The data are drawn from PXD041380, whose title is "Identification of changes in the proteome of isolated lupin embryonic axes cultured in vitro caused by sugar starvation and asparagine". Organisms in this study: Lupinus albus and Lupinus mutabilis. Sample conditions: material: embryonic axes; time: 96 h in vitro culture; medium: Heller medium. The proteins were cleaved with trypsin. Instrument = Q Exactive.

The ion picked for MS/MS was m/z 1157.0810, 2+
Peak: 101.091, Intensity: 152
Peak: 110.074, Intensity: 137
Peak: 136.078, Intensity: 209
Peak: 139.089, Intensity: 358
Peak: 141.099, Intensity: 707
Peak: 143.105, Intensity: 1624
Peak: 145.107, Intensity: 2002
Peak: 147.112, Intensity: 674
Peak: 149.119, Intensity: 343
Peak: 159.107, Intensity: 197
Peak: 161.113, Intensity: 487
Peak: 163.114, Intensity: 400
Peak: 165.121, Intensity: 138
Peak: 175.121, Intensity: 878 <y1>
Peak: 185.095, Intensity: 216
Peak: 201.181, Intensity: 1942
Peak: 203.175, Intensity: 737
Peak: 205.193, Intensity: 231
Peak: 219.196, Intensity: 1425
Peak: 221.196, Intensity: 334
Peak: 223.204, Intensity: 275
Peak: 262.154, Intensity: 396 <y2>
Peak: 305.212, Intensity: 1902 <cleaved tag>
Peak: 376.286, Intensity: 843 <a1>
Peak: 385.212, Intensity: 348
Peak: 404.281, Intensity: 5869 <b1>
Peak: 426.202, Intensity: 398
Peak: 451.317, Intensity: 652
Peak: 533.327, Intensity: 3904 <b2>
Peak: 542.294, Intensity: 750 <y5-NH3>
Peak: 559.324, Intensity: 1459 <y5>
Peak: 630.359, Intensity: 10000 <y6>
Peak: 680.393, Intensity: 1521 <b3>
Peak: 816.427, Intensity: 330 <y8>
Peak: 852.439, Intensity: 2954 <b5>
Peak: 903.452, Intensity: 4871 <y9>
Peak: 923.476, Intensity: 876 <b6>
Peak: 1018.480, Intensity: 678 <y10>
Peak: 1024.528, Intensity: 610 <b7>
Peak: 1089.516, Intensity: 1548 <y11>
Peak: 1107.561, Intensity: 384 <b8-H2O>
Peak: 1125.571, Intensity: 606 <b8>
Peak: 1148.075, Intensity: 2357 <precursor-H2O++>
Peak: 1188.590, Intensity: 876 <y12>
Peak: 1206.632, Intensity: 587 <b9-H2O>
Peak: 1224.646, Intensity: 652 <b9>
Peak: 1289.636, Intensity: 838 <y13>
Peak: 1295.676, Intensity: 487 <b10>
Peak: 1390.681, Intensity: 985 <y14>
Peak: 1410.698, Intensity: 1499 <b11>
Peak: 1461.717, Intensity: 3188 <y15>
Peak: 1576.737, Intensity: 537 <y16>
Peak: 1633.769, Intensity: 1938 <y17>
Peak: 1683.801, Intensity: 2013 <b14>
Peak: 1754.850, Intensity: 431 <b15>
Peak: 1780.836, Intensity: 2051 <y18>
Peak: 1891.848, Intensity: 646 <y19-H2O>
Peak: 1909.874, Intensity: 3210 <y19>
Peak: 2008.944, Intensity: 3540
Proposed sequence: (+304.21)-VEFGDATTVADSADAPSISR
Probability: 99%
Modifications: an iTRAQ 8-plex tag on the N-terminus
Molecular formula: C91[13C]7H157N26[15N]O37
Precursor mass error: +1.5 ppm
Matched intensity: 78%
Backbone bonds with an ion: 16 of 19
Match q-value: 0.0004
Protein match: Pyrophosphate--fructose 6-phosphate 1-phosphotransferase subunit alpha (PFP-ALPHA, A0A6A4P7T3)
Position in protein: 36-55
Measured neutral mass: 2312.147 Da
Residues whose order the peaks leave open: A13-D14, P16-I18